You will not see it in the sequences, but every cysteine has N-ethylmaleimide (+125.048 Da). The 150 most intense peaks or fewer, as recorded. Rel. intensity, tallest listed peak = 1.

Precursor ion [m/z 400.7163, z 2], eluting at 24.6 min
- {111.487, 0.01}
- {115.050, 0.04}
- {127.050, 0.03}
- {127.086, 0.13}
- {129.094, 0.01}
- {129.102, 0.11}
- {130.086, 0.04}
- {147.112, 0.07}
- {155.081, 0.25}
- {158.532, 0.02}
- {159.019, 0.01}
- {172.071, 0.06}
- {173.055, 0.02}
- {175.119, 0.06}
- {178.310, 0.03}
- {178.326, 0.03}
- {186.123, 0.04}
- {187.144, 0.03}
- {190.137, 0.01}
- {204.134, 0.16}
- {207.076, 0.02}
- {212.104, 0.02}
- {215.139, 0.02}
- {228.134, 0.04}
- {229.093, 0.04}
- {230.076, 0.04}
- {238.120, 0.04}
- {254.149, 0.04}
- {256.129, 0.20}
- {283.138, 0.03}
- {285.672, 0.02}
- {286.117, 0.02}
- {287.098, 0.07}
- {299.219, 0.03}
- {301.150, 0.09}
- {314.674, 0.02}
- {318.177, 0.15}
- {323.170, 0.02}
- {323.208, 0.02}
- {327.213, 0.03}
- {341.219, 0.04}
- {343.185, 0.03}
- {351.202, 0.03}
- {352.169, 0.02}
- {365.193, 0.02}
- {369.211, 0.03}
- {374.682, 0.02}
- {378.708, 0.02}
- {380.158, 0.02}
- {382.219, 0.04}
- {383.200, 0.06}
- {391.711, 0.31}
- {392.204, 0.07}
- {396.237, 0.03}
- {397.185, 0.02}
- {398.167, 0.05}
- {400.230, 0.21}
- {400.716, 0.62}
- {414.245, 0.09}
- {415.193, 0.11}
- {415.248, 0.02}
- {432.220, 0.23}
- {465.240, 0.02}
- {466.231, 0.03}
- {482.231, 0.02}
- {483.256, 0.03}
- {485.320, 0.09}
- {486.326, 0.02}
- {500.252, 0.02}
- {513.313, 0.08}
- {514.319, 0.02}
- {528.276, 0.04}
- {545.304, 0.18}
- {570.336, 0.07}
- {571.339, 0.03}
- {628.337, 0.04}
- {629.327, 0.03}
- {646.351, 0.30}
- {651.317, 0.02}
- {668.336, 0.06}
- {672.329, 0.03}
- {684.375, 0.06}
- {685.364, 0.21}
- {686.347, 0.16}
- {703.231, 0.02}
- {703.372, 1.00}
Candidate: PGTLNNGK (0.99)
Modified residues: none; Formula: C33H57N11O12; Monoisotopic mass: 799.4188 Da; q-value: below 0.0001; Termini: one end was not made by the enzyme
Assignments: 127.086 -> a2 | 129.102 -> y1-H2O | 130.086 -> y1-NH3 | 147.112 -> y1 | 155.081 -> b2 | 172.071 -> int(NG) | 186.123 -> y2-H2O | 187.144 -> int(TL-CO) | 204.134 -> y2 | 215.139 -> int(TL) | 228.134 -> a3 | 229.093 -> int(NN) | 238.120 -> b3-H2O | 256.129 -> b3 | 286.117 -> int(NNG) | 301.150 -> y3-NH3 | 314.674 -> y6-H2O(2+) | 318.177 -> y3 | 341.219 -> a4 | 343.185 -> y7-H2O(2+) | 351.202 -> b4-H2O | 369.211 -> b4 | 391.711 -> precursor-H2O(2+) | 392.204 -> precursor-NH3(2+) | 400.716 -> precursor(2+) | 415.193 -> y4-NH3 | 432.220 -> y4 | 465.240 -> b5-H2O | 466.231 -> b5-NH3 | 483.256 -> b5 | 528.276 -> y5-NH3 | 545.304 -> y5 | 628.337 -> y6-H2O | 629.327 -> y6-NH3 | 646.351 -> y6 | 685.364 -> y7-H2O | 686.347 -> y7-NH3 | 703.372 -> y7

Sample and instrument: The study's record names Yarrowia lipolytica and Rhodotorula toruloides. The sample: strain: IFO0880; material: cells; method: label-free data-dependent acquisition, Orbitrap Fusion Lumos. Proteins were subjected to digestion with trypsin. Fragmented by HCD.